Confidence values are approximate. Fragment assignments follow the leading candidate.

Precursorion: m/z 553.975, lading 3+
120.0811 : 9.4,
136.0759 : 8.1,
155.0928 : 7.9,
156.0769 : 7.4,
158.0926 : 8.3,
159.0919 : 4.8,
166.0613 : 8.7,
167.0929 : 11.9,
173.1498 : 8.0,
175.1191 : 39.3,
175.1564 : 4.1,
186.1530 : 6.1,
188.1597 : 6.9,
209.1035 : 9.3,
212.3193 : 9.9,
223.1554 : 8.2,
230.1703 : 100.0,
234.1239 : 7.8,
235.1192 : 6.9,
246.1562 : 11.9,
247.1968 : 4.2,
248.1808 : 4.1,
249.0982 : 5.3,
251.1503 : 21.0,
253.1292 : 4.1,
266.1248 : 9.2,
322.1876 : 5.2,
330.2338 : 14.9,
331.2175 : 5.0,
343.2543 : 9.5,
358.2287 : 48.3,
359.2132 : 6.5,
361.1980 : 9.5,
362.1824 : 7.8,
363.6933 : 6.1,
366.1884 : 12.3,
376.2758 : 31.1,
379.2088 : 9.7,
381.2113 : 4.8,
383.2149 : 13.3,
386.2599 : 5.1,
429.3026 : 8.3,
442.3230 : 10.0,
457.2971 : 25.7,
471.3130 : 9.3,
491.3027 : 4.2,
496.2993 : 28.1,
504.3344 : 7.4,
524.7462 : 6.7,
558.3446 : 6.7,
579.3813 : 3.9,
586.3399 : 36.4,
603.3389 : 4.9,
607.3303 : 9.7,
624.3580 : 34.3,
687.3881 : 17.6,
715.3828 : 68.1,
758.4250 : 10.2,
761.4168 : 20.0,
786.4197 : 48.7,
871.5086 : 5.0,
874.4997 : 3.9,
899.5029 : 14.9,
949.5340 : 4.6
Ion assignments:
- y1-NH3, 158.0926
- y1, 175.1191
- HA internal, 209.1035
- LH-CO internal, 223.1554
- whole tag, 230.1703
- y2, 246.1562
- LH internal, 251.1503
- HQ internal, 266.1248
- ALH internal, 322.1876
- a1, 330.2338
- b1, 358.2287
- y3-NH3, 366.1884
- LHQ internal, 379.2088
- y6++, 381.2113
- y3, 383.2149
- a2, 429.3026
- b2, 457.2971
- y4, 496.2993
- a3, 558.3446
- b3, 586.3399
- y5-NH3, 607.3303
- y5, 624.3580
- a4, 687.3881
- b4, 715.3828
- a5, 758.4250
- y6, 761.4168
- b5, 786.4197
- a6, 871.5086
- y7, 874.4997
- b6, 899.5029
What it could be:
1. [TMT6plex]-QVEEALHQLHAR: 99%
Modified residues: a TMT 6/10/11-plex tag on the N-terminus | Elemental formula: C69[13C]4H119N22[15N]O21 | Theoretical neutral mass: 1658.9055 Da | Cleavages seen: 11 of 11 | Protein match: 26S proteasome non-ATPase regulatory subunit 9 (Psmd9, Q9CR00)

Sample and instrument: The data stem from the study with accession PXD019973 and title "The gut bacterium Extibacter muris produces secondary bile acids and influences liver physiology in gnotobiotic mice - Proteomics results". The material is from Mus musculus. Conditions of this sample: material: liver. Digestion was done with trypsin. Source instrument: Q Exactive HF.